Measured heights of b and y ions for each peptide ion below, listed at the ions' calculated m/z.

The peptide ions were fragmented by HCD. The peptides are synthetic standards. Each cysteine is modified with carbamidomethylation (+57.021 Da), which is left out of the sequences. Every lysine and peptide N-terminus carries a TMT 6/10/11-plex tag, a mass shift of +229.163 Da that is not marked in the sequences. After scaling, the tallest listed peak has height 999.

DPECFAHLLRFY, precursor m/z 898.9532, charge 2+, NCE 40
345.197 999 b1
485.251 90 y3
543.747 230 b7^2
571.292 80 b3
600.289 60 b8^2
711.419 100 y5
726.858 60 y11^2
731.323 130 b4
734.882 70 b10^2
848.478 120 y6
878.392 180 b5
919.515 80 y7
949.429 430 b6
1066.583 70 y8
1226.614 100 y9
1452.709 619 y11

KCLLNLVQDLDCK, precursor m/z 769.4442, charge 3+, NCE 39
294.218 50 b1^2
374.233 230 b2^2
376.276 150 y1
430.775 330 b3^2
487.317 330 b4^2
536.306 380 y2
544.339 999 b5^2
587.428 70 b1
600.881 160 b6^2
650.415 20 b7^2
651.333 140 y3
714.444 10 b8^2
747.459 60 b2
764.417 120 y4
771.958 20 b9^2
860.543 70 b3
879.444 90 y5
973.627 40 b4
1007.503 60 y6
1087.670 120 b5
1106.571 30 y7
1200.754 30 b6
1333.698 10 y9

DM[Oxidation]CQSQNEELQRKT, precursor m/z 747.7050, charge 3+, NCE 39
345.197 999 b1
381.245 55 y4^2
437.787 547 y5^2
477.323 575 y2
492.233 164 b2
502.309 588 y6^2
566.830 110 y7^2
623.851 178 y8^2
633.424 68 y3
652.263 178 b3
687.881 123 y9^2
731.397 315 y10^2
761.483 82 y4
780.322 150 b4
795.426 479 y11^2
874.567 123 y5
875.441 301 y12^2
1246.695 82 y8
1461.786 96 y10

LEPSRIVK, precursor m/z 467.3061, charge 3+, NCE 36
343.254 220 b1
376.276 679 y1
406.745 360 b5^2
416.284 20 y5^2
463.287 40 b6^2
464.811 999 y6^2
472.297 929 b2
475.344 629 y2
512.821 130 b7^2
529.332 170 y7^2
588.428 380 y3
656.382 130 b4

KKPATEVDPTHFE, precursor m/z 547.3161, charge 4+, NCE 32
148.060 40 y1
295.129 150 y2
315.567 30 b2^3
371.597 10 b4^3
405.279 20 b5^3
432.188 70 y3
448.294 120 b6^3
472.847 20 b2^2
481.316 40 b7^3
519.659 999 b8^3
552.010 130 b9^3
556.892 10 b4^2
585.692 260 b10^3
607.415 10 b5^2
630.288 80 y5
671.937 50 b6^2
721.471 40 b7^2
778.984 250 b8^2
827.511 10 b9^2
878.035 70 b10^2

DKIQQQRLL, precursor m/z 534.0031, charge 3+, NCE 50
132.102 130 y1
245.186 90 y2
345.197 999 b1
351.731 909 b2^2
401.287 160 y3
408.273 899 b3^2
472.302 909 b4^2
529.346 140 y4
536.332 340 b5^2
600.361 220 b6^2
628.406 80 y8^2
657.404 190 y5
702.455 50 b2
785.463 210 y6
815.539 40 b3
898.547 100 y7
943.598 40 b4

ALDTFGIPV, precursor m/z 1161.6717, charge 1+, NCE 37
215.139 100 y2
301.207 440 b1
414.291 230 b2
529.318 999 b3
630.366 400 b4
777.434 350 b5
834.456 919 b6
947.540 60 b7

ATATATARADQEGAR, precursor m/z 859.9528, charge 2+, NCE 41
175.119 559 y1
301.207 480 b1
303.178 559 y3
402.255 230 b2
473.292 280 b3
560.279 999 y5
574.340 260 b4
580.317 340 b10^2
645.377 200 b5
708.868 90 b12^2
772.897 280 b14^2
817.462 100 b7
1159.627 450 b10

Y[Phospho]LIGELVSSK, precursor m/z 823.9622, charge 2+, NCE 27
376.276 569 y1
463.308 400 y2
473.200 410 b1
550.340 999 y3
586.284 390 b2
649.408 370 y4
699.368 719 b3
756.389 190 b4
762.492 599 y5
885.432 500 b5
891.535 140 y6
948.556 689 y7
998.516 320 b6
1061.640 220 y8
1097.584 549 b7
1174.724 210 y9

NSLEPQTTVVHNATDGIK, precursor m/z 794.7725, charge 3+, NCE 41
344.213 70 b1
376.276 270 y1
431.245 130 b2
489.360 40 y2
542.801 30 y8^2
544.329 190 b3
546.381 350 y3
661.408 90 y4
673.372 999 b4
718.391 10 b11^2
762.456 90 y5
770.425 40 b5
833.493 90 y6
898.483 80 b6
947.536 110 y7
999.531 30 b7
1084.595 50 y8
1100.578 50 b8
1183.663 20 y9
1199.647 30 b9
1298.715 10 b10